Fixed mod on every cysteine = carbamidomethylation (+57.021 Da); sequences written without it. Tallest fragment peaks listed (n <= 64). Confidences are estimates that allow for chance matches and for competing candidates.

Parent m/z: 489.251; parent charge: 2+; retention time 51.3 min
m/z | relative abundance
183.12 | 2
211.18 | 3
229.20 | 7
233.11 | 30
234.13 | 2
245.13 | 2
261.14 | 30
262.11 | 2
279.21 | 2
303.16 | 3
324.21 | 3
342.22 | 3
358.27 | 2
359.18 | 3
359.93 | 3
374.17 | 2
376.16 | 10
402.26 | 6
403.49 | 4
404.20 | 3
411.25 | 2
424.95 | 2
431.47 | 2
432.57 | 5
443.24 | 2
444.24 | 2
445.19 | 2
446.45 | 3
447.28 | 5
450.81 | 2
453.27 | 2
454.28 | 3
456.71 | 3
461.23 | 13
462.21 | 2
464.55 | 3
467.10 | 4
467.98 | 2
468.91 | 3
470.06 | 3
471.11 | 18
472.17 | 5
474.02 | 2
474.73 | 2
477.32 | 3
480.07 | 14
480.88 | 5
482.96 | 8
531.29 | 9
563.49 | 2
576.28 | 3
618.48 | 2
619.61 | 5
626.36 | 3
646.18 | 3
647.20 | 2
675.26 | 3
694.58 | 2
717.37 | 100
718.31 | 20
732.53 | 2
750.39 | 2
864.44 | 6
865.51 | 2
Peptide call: IFWEVFH
Est. probability: 98%
Competing matches: none found
Molecular formula: C51H64N10O10
Calculated mass: 976.4807 Da
Backbone bonds with an ion: 5 of 6
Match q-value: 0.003
Observed mass: 976.487 Da
Fragment assignments: 233.11 (a2+) | 261.14 (b2+) | 303.16 (y2+) | 359.18 (y5++) | 402.26 (y3+) | 447.28 (b3+) | 480.07 (parent-H2O++) | 531.29 (y4+) | 576.28 (b4+) | 717.37 (y5+) | 718.31 (y5+ 13C) | 864.44 (y6+) | 865.51 (y6+ 13C)

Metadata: Experimental condition: run type: standard; material: synthetic tryptic peptide pool. Fragmentation: CID; instrument: Orbitrap Fusion ETD. Fragment masses are of low resolution, good to about 0.5 m/z. These are synthetic peptides, not a digest.